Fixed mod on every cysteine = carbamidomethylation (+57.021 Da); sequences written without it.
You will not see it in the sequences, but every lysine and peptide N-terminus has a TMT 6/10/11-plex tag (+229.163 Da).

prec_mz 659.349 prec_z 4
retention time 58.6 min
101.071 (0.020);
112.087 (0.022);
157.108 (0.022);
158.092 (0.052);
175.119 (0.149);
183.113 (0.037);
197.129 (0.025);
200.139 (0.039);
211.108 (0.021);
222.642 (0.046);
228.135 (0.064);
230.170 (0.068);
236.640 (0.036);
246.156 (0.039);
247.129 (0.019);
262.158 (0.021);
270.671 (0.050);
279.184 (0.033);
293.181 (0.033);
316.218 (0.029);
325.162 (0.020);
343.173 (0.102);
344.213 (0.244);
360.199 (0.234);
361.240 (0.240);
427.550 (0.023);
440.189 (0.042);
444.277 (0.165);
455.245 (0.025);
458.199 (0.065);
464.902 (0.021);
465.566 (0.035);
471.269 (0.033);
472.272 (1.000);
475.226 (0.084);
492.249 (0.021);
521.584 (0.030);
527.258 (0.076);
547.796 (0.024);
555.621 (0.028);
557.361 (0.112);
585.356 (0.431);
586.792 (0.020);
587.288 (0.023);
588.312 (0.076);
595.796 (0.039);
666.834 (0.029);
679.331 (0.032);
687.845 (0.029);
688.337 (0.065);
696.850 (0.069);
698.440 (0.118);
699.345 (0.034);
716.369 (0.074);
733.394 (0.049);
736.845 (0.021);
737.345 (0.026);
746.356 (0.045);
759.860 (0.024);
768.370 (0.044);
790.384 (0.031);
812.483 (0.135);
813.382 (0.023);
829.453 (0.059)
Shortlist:
* NQILNLTTDNANILLQIDNAR with a calcium ion in place of two protons (+37.947 Da); the site is not settled (prob. 90%)
Source protein: Keratin, type I cytoskeletal 10 (KRT10, P13645) | Position in protein: 208-228 | Organism: Homo sapiens | Measured neutral mass: 2633.367 Da
Peak assignments:
- 101.071: imm Q
- 112.087: imm R-NH3
- 157.108: y1-H2O+
- 158.092: y1-NH3+
- 175.119: y1+
- 200.139: internal LN-CO
- 228.135: internal LN
- 230.170: intact tag
- 246.156: y2+
- 316.218: a1+
- 343.173: y3-NH3+
- 344.213: b1+
- 360.199: y3+
- 444.277: a2+
- 455.245: b2-NH3+
- 458.199: y4-NH3+
- 472.272: b2+
- 475.226: y4+
- 557.361: a3+
- 585.356: b3+
- 588.312: y5+
- 698.440: b4+
- 699.345: y6-NH3+
- 716.369: y6+
- 812.483: b5+
- 829.453: y7+

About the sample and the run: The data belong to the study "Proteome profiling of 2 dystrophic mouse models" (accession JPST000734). Species sampled: Mus musculus. Sample conditions: strain: C57BL/6 background; material: tibialis anterior muscle; health: mixed: healthy and Duchenne muscular dystrophy models; multiplexed genotypes: wild type, mdx, mdx52 (3 mice each); fraction: IEF fraction 25. Digested with trypsin. Spectra from Q Exactive, fragmentation method HCD.